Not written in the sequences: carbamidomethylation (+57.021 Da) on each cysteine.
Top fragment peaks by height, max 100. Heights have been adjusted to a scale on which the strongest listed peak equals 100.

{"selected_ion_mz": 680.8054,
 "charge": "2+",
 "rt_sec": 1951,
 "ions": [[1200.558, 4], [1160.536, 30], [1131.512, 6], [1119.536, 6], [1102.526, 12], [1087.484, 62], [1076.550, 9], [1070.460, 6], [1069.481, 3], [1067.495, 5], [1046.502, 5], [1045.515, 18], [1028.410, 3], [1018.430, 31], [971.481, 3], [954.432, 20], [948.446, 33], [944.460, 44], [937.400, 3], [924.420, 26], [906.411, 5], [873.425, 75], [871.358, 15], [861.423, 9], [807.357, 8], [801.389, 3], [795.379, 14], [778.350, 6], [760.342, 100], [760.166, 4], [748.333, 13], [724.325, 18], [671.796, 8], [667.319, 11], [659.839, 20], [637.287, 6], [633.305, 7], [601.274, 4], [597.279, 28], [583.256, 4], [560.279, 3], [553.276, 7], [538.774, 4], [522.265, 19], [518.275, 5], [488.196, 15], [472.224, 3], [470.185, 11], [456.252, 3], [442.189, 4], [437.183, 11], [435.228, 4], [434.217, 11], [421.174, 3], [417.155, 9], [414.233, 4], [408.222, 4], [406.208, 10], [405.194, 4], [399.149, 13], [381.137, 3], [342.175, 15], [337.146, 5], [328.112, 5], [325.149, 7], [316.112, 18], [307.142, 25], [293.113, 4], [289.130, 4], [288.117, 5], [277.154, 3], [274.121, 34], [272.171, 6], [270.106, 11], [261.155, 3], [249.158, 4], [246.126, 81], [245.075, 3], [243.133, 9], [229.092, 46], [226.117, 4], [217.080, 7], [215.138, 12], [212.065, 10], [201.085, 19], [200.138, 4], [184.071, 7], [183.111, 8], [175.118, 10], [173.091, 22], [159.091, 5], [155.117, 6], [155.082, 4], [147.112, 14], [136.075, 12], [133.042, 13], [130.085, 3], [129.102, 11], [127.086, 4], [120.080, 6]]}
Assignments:
- 147.112: y(1)
- 307.142: y(2)
- 406.208: y(3)
- 553.276: y(4)
- 667.319: y(5)
- 795.379: y(6)
- 924.420: y(7)
- 1087.484: y(8)
- 1200.558: y(9)
- 274.121: b(2)
- 437.183: b(3)
- 129.102: y(1)-H2O
- 130.085: y(1)-NH3
- 289.130: y(2)-H2O
- 778.350: y(6)-NH3
- 906.411: y(7)-H2O
- 1069.481: y(8)-H2O
- 1070.460: y(8)-NH3
- 133.042: a(1)
- 246.126: a(2)
- 671.796: precursor-H2O 2+
- 120.080: immonium F
- 136.075: immonium Y
Rank 1: CLYEQNFVCK (confidence 0.99)
Modifications: only the fixed ones
Chemical formula: C59H89N15O18S2
Calculated mass: 1359.5951 Da
Error: +0.8 ppm
Matched intensity: 29%
Cleavages seen: 9 of 9
Source protein: Kunitz-type protease inhibitor 1 (SPINT1, O43278)
Residues: 121-130
Precursor neutral mass: 1359.596 Da

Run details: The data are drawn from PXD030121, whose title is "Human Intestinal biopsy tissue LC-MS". The specimen is from Homo sapiens. Enzymatic digestion was performed using trypsin. How were the spectra acquired? On Orbitrap Exploris 480, using HCD.